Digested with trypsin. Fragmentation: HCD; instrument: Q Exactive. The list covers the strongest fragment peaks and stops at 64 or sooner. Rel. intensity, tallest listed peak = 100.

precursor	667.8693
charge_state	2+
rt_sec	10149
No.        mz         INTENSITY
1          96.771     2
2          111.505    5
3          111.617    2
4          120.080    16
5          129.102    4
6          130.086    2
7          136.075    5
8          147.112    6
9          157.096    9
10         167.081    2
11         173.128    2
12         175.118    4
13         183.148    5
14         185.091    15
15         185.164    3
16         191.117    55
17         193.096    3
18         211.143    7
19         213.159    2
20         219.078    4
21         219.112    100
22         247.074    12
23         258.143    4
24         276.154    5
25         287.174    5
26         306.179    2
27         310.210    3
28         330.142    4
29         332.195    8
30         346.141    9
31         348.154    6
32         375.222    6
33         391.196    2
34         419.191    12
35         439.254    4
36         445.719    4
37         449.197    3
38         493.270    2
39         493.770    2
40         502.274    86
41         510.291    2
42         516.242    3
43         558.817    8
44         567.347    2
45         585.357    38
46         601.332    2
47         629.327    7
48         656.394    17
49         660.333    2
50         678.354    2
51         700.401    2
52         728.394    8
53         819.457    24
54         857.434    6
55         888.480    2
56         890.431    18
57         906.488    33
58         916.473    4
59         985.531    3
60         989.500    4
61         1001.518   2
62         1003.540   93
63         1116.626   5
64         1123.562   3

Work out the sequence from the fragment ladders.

The precursor sits at m/z 667.8693 with charge 2+, so the neutral mass is 1333.724 Da.

Start at 19.018 (water plus a proton) and follow the y series from the C-terminus:
y1 147.112: +128.094 = K
y2 276.154: +129.042 = E
y3 375.222: +99.068 = V
y5 585.357: +210.135 = maybe L/I + P; order not shown
y6 656.394: +71.037 = A
y7 819.457: +163.063 = Y
y8 906.488: +87.031 = S
y9 1003.540: +97.052 = P
y10 1116.626: +113.086 = L/I
The whole peptide (MH+) lies 218.11 above the last y ion, matching maybe A + F; order not shown

b series, N-terminal residue first, counted from a proton (1.007):
b2 219.112: +218.105 = maybe A + F; order not shown
b3 332.195: +113.083 = L/I

The steps fix [218.105 Da]LPSYA[210.135 Da]VEK, where a mass stands for residues that they leave open. Each L may be isoleucine.

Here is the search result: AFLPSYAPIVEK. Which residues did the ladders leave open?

218.105: AF, 218.106 by calculation
210.135: PI, 210.137 by calculation
Calculated mass 1333.728 Da; observed 1333.724 Da.

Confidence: 99%
Interpreted peaks: 219.112 b2; 1003.540 y9; 502.274 y9^2; 191.117 a2; 585.357 y5; 906.488 y8; 819.457 y7; 656.394 y6; 120.080 immonium F; 185.091 int. PS; 419.191 int. PSYA; 157.096 int. PS-CO; 558.817 y10^2; 332.195 b3; 211.143 int. LP; 629.327 int. PSYAPI; 147.112 y1; 348.154 int. PSY; 375.222 y3; 136.075 immonium Y; 276.154 y2; 1116.626 y10; 183.148 int. LP-CO; 129.102 y1-H2O; 330.142 int. PSY-H2O; 439.254 int. PIVE; 258.143 y2-H2O; 985.531 y9-H2O; 185.164 int. IV-CO; 310.210 int. PIV; 516.242 int. PSYAP; 888.480 y8-H2O; 130.086 y1-NH3; 493.270 y9-H2O^2; 213.159 int. IV; 167.081 int. PS-H2O; 567.347 y5-H2O